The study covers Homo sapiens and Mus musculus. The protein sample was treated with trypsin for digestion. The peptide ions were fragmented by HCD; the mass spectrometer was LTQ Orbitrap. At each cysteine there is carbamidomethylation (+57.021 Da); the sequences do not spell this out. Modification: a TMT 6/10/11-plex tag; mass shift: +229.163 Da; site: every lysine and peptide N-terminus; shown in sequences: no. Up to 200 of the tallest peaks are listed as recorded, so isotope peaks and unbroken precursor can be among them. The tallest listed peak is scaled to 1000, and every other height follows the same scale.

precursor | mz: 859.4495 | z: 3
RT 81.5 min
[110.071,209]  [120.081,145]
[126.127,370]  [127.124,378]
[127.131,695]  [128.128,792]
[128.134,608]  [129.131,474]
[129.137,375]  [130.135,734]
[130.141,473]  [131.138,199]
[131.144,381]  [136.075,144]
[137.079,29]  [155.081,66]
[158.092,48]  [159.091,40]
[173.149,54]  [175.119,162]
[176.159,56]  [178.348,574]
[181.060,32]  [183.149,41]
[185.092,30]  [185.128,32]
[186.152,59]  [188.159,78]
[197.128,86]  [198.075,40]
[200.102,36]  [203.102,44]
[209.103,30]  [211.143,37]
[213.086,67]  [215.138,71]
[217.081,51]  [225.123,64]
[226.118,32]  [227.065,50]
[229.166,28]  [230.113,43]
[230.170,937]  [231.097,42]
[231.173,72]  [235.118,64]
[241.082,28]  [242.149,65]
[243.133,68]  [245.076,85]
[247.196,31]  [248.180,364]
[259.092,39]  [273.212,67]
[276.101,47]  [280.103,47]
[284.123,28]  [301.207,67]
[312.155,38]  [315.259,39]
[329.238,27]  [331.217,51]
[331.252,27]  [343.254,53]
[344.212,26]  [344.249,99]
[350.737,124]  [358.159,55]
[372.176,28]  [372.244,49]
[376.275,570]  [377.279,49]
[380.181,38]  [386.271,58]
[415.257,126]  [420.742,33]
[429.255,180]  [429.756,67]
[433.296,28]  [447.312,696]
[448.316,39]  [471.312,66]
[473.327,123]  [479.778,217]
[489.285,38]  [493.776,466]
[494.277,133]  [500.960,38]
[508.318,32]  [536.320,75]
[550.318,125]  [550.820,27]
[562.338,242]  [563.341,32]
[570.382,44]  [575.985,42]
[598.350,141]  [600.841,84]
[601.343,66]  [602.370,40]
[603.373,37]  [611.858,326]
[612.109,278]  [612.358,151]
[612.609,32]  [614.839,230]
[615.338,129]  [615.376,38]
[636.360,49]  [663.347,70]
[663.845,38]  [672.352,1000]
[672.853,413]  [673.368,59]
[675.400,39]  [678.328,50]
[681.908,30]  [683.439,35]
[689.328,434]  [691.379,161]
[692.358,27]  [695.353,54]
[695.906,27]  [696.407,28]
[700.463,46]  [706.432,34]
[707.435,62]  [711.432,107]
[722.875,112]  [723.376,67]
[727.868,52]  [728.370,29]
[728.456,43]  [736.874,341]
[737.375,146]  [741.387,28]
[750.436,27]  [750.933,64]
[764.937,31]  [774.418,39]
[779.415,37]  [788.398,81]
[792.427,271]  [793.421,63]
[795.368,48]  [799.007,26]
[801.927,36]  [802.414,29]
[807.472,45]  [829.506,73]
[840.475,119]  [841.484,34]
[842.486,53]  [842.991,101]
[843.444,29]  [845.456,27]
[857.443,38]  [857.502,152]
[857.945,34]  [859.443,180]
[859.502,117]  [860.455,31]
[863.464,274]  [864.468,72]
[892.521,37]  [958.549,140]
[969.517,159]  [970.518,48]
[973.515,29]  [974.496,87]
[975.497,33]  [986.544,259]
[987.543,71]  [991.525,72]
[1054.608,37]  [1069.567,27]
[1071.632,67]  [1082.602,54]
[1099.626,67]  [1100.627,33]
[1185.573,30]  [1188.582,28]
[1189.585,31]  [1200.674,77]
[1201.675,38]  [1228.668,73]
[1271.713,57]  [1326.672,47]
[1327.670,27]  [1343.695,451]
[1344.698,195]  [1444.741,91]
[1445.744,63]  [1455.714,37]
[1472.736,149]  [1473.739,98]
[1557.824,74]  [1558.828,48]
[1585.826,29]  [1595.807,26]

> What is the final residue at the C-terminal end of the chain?
Lysine [K].

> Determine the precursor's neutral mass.
It is 2575.327 Da, since (m/z − 1.00728) × 3 gives that value.

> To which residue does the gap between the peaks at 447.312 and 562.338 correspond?
They sit 115.026 apart, and that matches aspartate (D) (residue mass 115.027).

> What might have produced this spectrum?
RTQLEELEDELQATEDAK
How sure: firm, 99%

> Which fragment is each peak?
672.352: b9(2+), 230.170: intact tag, 128.128: reporter, 130.135: reporter, 447.312: y2, 127.131: reporter, 128.134: reporter, 376.275: y1, 129.131: reporter, 130.141: reporter, 493.776: b6(2+), 1343.695: b9, 672.853: b9(2+) 13C, 131.144: reporter, 127.124: reporter, 129.137: reporter, 126.127: reporter, 736.874: b10(2+), 863.464: y6, 792.427: y5, 986.544: b6, 562.338: y3, 614.839: b8(2+), 131.138: reporter, 1344.698: b9 13C, 429.255: b5(2+), 691.379: y4, 969.517: b6-NH3, 857.502: b5, 1472.736: b10, 737.375: b10(2+) 13C, 598.350: b3-NH3, 958.549: a6, 494.277: b6(2+) 13C, 615.338: b8(2+) 13C, 550.318: b7(2+), 840.475: b5-NH3, 711.432: b4-NH3, 1473.739: b10 13C, 1444.741: a10, 974.496: y7-NH3, 245.076: internal-ED, 1200.674: a8, 1557.824: a11, 1228.668: b8, 829.506: a5, 231.173: intact tag 13C, 991.525: y7, 864.468: y6 13C, 987.543: b6 13C, 215.138: internal-LE-CO, 663.347: b9-H2O(2+), 243.133: internal-LE, 1099.626: b7, 1071.632: a7, 429.756: b5(2+) 13C, 213.086: internal-TE-H2O, 242.149: internal-QL, 225.123: internal-LE-H2O, 1445.744: a10 13C, 673.368: y4-H2O, 386.271: b1, 358.159: internal-LED, 1082.602: b7-NH3, 727.868: b10-H2O(2+), 217.081: internal-ED-CO, 227.065: internal-ED-H2O, 377.279: y1 13C, 1558.828: a11 13C, 970.518: b6-NH3 13C, 1326.672: b9-NH3, 700.463: a4, 203.102: internal-TE-CO, 728.456: b4, 230.113: internal-TQ, 231.097: internal-TE, 259.092: internal-EE, 774.418: y5-H2O, 448.316: y2 13C, 615.376: b3, 663.845: b9-H2O(2+) 13C, 1201.675: a8 13C, 857.443: b12(2+), 1455.714: b10-NH3, 200.102: internal-QA, 841.484: b5-NH3 13C, 857.945: b12(2+) 13C, 975.497: y7-NH3 13C, 1100.627: b7 13C, 420.742: b5-NH3(2+), 563.341: y3 13C, 973.515: y7-H2O, 1585.826: b11, 728.370: b10-H2O(2+) 13C, 241.082: internal-EE-H2O, 372.176: internal-LEE, 550.820: b7(2+) 13C, 1327.670: b9-NH3 13C, 845.456: y6-H2O

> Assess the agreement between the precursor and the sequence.
Calc. m/z 859.4534, error -4.5 ppm.

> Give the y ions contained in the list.
y1, y2, y3, y4, y5, y6 and y7.

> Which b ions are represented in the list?
b1, b3, b4, b5, b6, b7, b8, b9, b10, b11 and b12.

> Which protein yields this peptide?
Myosin-10 (MYH10, P35580, Homo sapiens), residues 1545 to 1562 (not unique: other genes encoding it, 1).